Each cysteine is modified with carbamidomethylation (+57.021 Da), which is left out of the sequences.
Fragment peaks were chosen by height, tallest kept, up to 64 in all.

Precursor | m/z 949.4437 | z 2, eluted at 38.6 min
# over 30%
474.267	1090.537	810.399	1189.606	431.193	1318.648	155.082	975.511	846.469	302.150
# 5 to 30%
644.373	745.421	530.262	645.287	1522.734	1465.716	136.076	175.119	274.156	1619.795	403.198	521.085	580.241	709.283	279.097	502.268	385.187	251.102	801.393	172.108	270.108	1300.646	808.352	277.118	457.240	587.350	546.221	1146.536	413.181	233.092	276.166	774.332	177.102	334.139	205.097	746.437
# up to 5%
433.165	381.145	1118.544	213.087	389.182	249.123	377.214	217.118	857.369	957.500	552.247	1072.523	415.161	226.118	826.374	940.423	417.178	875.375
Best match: YDPGFEVDETTGLPTTR
Confidence: 99%
Molecular formula: C83H124N20O31
Share of listed intensity explained: 87%
Bond coverage: 15 of 16
Taxon: Myxococcus xanthus
Residues whose order the peaks leave open: Y1-D2
Matched peaks:
- 175.119: y1
- 276.166: y2
- 377.214: y3
- 474.267: y4
- 587.350: y5
- 644.373: y6
- 745.421: y7
- 846.469: y8
- 975.511: y9
- 1090.537: y10
- 1189.606: y11
- 1318.648: y12
- 1465.716: y13
- 1522.734: y14
- 1619.795: y15
- 810.399: y15(2+)
- 279.097: b2
- 580.241: b5
- 709.283: b6
- 808.352: b7
- 457.240: y4-NH3
- 957.500: y9-H2O
- 1072.523: y10-H2O
- 1300.646: y12-H2O
- 801.393: y15-H2O(2+)
- 415.161: b4-H2O
- 251.102: a2
- 552.247: a5
- 155.082: int PG
- 177.102: int GF-CO
- 205.097: int GF
- 213.087: int DP
- 249.123: int FE-CO
- 270.108: int DPG
- 277.118: int FE
- 302.150: int PGF
- 334.139: int GFE
- 417.178: int DPGF
- 431.193: int PGFE
- 530.262: int PGFEV
- 645.287: int PGFEVD
- 136.076: immonium Y

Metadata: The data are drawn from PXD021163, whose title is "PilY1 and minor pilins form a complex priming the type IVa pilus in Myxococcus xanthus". This sample is of Myxococcus xanthus DK 1622 origin. Recorded for this sample: strain: DK1622 derivative. Proteins were subjected to digestion with trypsin. What were the spectra measured on? Q Exactive.